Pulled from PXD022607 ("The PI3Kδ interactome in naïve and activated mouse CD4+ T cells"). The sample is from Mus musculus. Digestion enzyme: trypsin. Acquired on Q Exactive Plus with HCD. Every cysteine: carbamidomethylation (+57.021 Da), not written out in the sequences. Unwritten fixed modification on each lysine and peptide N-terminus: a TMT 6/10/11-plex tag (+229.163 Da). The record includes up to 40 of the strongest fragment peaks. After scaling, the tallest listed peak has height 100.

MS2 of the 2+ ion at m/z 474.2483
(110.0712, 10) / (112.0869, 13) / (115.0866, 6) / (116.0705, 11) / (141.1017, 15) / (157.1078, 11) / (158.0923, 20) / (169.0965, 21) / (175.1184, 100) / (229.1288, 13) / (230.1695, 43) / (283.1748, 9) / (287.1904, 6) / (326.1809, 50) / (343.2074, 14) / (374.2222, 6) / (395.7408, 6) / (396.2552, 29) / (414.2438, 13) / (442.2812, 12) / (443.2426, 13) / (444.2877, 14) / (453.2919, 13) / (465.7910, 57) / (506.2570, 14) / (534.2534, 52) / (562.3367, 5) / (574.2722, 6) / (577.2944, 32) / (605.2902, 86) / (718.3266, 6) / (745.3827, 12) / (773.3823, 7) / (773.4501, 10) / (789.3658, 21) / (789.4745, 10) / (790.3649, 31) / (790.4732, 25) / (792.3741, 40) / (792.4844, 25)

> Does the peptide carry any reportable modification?
No modification to report.

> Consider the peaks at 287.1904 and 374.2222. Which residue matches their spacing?
The observed gap, 87.0318, agrees with the residue mass of serine (S), 87.0320.

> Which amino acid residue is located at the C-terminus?
Arginine, symbol R.

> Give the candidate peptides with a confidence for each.
#1 GSCAPAR - very high

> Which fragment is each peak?
175.1184 [y1] | 343.2074 [y3] | 414.2438 [y4] | 574.2722 [y5] | 287.1904 [b1] | 374.2222 [b2] | 534.2534 [b3] | 605.2902 [b4] | 773.3823 [b6] | 157.1078 [y1-H2O] | 158.0923 [y1-NH3] | 229.1288 [y2-NH3] | 326.1809 [y3-NH3] | 506.2570 [a3] | 577.2944 [a4] | 745.3827 [a6] | 141.1017 [internal-AP-CO] | 169.0965 [internal-AP] | 112.0869 [imm(R-NH3)] | 230.1695 [intact tag]

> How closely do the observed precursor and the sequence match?
The deviation from the calculated m/z of 474.2501 is -3.9 ppm.

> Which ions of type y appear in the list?
y1, y3, y4 and y5.

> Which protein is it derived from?
Heterogeneous nuclear ribonucleoprotein L (Hnrnpl, G5E924), residues 319 to 325.